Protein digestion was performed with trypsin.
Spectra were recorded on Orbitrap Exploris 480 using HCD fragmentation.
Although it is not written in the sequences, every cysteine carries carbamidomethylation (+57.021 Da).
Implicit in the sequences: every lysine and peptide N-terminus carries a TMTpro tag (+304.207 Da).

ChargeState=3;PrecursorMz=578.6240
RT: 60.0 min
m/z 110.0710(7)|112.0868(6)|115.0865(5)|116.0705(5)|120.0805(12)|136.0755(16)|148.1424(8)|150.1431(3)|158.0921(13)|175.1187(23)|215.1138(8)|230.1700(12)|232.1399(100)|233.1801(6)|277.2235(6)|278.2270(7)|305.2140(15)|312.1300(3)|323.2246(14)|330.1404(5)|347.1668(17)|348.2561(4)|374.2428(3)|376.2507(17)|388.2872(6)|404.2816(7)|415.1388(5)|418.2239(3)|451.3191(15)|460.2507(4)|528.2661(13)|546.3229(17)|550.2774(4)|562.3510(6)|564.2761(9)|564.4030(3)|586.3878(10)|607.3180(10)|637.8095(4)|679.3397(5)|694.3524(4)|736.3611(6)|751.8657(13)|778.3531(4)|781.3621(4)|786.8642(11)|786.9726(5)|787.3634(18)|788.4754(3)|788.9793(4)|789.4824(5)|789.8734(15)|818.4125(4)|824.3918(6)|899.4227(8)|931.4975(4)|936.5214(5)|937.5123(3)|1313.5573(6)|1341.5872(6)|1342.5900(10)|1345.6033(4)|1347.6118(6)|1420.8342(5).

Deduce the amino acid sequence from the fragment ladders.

Precursor record: m/z 578.6240 | charge 3+ | neutral mass 1732.850 Da.

The y series is read from the C-terminus and starts from water plus a proton (19.018):
y1 175.1187: +156.1009 = R
y2 232.1399: +57.0212 = G
y3 347.1668: +115.0269 = tentatively D
y4 460.2507: +113.0839 = L/I
y5 607.3180: +147.0673 = F
y6 736.3611: +129.0431 = E
y7 899.4227: +163.0616 = Y
Mass difference, last y ion to MH+: 834.43 = a gap, left open

For the b series, read from the N-terminus and start from a proton (1.007):
b1 404.2816: +403.2743 = V with the terminal +304.21
b3 679.3397: +275.0581 = a gap that fits C(+57.02) + D (order open)

b 679.3397 plus y 899.4227 differs from the neutral mass plus two protons by 156.10 = R

Reading, N- to C-terminus: V<gap 275.0581>RYEFL<gap 115.0269>GR (unresolved stretches are given as masses). Any L could be I.

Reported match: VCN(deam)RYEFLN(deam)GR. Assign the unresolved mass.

Gap 275.0581 -> C(cam)N(deam) (275.058)
Gap 115.0269 -> N(deam) (115.027)
Total: 1732.853 Da calculated, 1732.850 Da from the precursor.

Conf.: 99%
Identified fragments: 112.0868 -> imm. R-NH3; 120.0805 -> imm. F; 136.0755 -> imm. Y; 158.0921 -> y1-NH3; 175.1187 -> y1; 215.1138 -> y2-NH3; 232.1399 -> y2; 305.2140 -> cleaved tag; 330.1404 -> y3-NH3; 347.1668 -> y3; 404.2816 -> b1; 418.2239 -> b4++; 460.2507 -> y4; 528.2661 -> y8++; 564.2761 -> b6++; 607.3180 -> y5; 637.8095 -> b7++; 679.3397 -> b3; 694.3524 -> b8++; 736.3611 -> y6; 751.8657 -> b9++; 818.4125 -> b4-NH3; 899.4227 -> y7; 1313.5573 -> y10-NH3